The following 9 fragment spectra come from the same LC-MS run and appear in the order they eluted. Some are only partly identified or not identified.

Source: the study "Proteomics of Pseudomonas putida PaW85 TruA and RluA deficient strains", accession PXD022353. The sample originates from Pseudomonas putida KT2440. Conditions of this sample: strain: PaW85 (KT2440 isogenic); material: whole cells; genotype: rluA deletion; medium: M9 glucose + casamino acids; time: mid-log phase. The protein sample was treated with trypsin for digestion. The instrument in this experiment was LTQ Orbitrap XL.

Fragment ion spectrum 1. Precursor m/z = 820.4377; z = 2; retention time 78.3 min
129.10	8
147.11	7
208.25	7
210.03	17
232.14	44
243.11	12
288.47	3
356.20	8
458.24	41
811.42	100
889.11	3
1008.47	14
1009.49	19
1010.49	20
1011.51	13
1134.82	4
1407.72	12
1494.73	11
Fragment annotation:
y2 +GR: 232.14
y4 +PE: 458.24
b2 +NQ: 243.11
b3 +L: 356.20
b13: 1407.72
precursor-NH3^2: 811.42
Shortlist:
1. NQLQGQVSGLRPEGR selected as M+1 [80%]
Observed mass: 1638.861 Da (M+1 peak)

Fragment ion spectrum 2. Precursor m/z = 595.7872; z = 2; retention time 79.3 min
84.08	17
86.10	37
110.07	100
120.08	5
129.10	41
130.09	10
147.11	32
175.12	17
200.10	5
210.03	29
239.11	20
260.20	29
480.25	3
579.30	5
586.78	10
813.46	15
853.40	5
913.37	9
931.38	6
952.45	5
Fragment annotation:
y1 +K: 147.11
y2 +I: 260.20
y7: 853.40
b2 +HT: 239.11
b8: 931.38
y1-H2O: 129.10
y1-NH3: 130.09
b8-H2O: 913.37
precursor-H2O^2: 586.78
imm K-NH3: 84.08
imm L/I: 86.10
imm H: 110.07
imm F: 120.08
Shortlist:
1. HTVN(+0.98)SEFDIK [80%]
Observed mass: 1189.560 Da

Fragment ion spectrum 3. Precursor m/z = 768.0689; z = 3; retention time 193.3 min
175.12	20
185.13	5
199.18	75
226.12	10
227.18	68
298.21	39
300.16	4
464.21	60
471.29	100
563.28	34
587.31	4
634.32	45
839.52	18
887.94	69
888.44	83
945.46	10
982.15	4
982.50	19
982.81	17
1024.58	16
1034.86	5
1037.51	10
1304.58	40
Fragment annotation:
y4: 471.29
y15^2: 887.94
y16^2 +D: 945.46
y18^2 +AL: 1037.51
b2 +LL: 227.18
b3 +A: 298.21
a2: 199.18
int(LA): 185.13
int(PQ): 226.12
int(ALD): 300.16
y15^2 isotope: 888.44
Shortlist:
1. LLALDPDTGAEIWRYDPQVK selected as M+2 [90%]
Monoisotopic mass: 2299.1848 Da
Bond coverage: 5 of 19
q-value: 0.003
Protein's organism: Pseudomonas putida
Observed mass: 2301.185 Da (M+2 peak)

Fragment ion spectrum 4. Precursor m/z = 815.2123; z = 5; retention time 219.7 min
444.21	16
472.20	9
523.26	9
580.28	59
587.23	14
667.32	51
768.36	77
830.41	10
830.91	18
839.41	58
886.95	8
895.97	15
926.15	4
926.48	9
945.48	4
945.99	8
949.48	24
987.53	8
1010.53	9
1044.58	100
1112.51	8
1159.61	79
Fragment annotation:
y5: 523.26
y6 +G: 580.28
y7 +S: 667.32
y8 +T: 768.36
y9 +A: 839.41
y11 +SW: 1112.51
b17^2: 895.97
b18^2 +V: 945.48
b27^3: 949.48
b16-H2O^2: 830.41
b16-NH3^2: 830.91
b17-H2O^2: 886.95
b18^2 isotope: 945.99
Shortlist:
1. TVVDGIAHIHASFNNTIVTITDRQGNALSWATSGGSGFR selected as M+1 [40%]
2. TVVDGIAHIHASFNNTIVTITDRQGN(+0.98)ALSWATSGGSGFR [5%]
Observed mass: 4071.025 Da (M+1 peak)

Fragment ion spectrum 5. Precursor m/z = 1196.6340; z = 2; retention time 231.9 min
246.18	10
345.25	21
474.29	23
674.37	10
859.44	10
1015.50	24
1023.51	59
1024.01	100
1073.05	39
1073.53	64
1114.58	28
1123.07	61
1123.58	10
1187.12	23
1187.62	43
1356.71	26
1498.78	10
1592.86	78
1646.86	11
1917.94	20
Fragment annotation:
y2 +VK: 246.18
y3 +V: 345.25
y4 +E: 474.29
y6 +AE: 674.37
b8: 1015.50
b9 +V: 1114.58
b11 +LE: 1356.71
b13 +AA: 1498.78
b18^2: 1023.51
b19^2 +V: 1073.05
precursor-NH3^2: 1187.12
b18^2 isotope: 1024.01
precursor-NH3^2 isotope: 1187.62
Shortlist:
1. AKRAEC(+57.02)WIVLEAAFAAEEVVK selected as M+2 [90%]
Monoisotopic mass: 2389.2464 Da
Bond coverage: 8 of 20
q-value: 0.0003
Protein's organism: Pseudomonas putida
Observed mass: 2391.253 Da (M+2 peak)

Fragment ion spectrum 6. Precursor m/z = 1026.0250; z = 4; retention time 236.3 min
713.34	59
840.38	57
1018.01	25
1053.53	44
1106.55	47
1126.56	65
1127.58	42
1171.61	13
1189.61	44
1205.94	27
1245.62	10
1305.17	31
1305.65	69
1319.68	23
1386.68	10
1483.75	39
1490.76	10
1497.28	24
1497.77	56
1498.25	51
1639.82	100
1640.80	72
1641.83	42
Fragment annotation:
y12: 1386.68
y13 +P: 1483.75
y19^2: 1126.56
y22^2 +PFL: 1305.17
y26^2: 1497.28
b11: 1106.55
b15: 1490.76
b30-H2O^2: 1640.80
y26^2 isotope: 1497.77
Shortlist:
1. AEDGLVEAIHAPSISPFLFAVQWHPEWQAAKNPDSIK selected as M+2 [40%]
2. AEDGLVEAIHAPSLSPFLFAVQWHPEWQAAKNPDSIK selected as M+2 [20%]
The I/L forms fit the peaks equally well.
Observed mass: 4100.071 Da (M+2 peak)

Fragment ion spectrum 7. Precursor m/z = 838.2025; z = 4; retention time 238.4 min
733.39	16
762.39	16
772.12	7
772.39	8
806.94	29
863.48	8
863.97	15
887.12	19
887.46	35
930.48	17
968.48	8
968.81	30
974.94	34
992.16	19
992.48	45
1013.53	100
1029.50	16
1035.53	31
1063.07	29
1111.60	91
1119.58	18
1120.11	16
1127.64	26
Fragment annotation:
y10: 1111.60
b13^2: 733.39
b14^2 +F: 806.94
b15^2 +L: 863.48
b18^2 +GQD: 1013.53
b19^2 +V: 1063.07
b15^2 isotope: 863.97
Shortlist:
1. RGLEVEPQRVMGIFLGQDVIPIDLAETPQK selected as M+1 [60%]
Observed mass: 3348.781 Da (M+1 peak)

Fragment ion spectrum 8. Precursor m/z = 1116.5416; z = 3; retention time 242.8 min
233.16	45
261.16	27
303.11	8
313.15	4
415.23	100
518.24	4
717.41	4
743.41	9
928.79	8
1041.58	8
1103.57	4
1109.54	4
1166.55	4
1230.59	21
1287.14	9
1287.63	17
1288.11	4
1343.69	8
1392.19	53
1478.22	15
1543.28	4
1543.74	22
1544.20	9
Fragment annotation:
y5: 415.23
y8 +SLQ: 743.41
y20^2: 1166.55
y21^2 +Q: 1230.59
y22^2 +I: 1287.14
y24^2 +PL: 1392.19
y26^2 +GN(+0.98): 1478.22
b2 +FI: 261.16
b26^2: 1543.74
a2: 233.16
y22^2 isotope: 1287.63
Shortlist:
1. FIMGN(+0.98)PLIQDTFNTNRWDYLYSLQPGGGK selected as M+1 [90%]
Monoisotopic mass: 3345.6128 Da
Bond coverage: 9 of 28
Protein's organism: Pseudomonas putida
Observed mass: 3346.603 Da (M+1 peak)

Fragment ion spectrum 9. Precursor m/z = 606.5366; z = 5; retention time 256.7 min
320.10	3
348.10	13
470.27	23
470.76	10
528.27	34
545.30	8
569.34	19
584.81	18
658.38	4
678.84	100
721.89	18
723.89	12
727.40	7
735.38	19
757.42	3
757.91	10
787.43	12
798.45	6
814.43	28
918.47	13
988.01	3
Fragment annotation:
y13^2: 721.89
y14^2 +A: 757.42
y15^2 +N: 814.43
b4: 470.27
b5 +V: 569.34
b7 +TG: 727.40
b8 +A: 798.45
b10^2 +AA: 470.76
b15^2: 757.91
Shortlist:
1. RIEAVTGAAALAYLNAAEEQVKEAAQLVK selected as M+1 [65%]
2. RIEAVTGAAALAYLNAAEEQLKEAANLVK selected as M+1 [15%]
3. RIEAVTGAAALAYLNGAEEQLKEAAQLVK selected as M+1 [10%]
Different peptides fit this precursor.
Observed mass: 3027.647 Da (M+1 peak)